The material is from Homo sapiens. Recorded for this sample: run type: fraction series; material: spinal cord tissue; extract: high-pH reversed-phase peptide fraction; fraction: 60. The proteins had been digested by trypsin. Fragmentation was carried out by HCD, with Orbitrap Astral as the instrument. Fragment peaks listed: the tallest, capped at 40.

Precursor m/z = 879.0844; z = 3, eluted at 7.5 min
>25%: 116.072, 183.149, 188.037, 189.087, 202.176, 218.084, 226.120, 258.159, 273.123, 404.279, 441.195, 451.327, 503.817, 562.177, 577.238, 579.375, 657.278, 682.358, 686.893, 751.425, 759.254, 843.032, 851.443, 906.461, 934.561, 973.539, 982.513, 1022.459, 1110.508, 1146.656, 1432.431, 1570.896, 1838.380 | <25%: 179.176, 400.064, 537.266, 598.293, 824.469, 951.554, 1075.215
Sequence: (ac)-M(ox)DEQSQGM(ox)QGPPVPQFQPQK(tmtpro)
Probability: 0.90
Runners-up: none
Modified residues: acetylation on the N-terminus, oxidation on M1, oxidation on M8 and a TMTpro tag on K20
Error: -2.5 ppm
Explained intensity: 11%
Neutral mass: 2634.231 Da
Peaks accounted for:
ion	m/z
b4	562.177
y2	579.375
y9^2+	686.893
b6-H2O	759.254
y5	951.554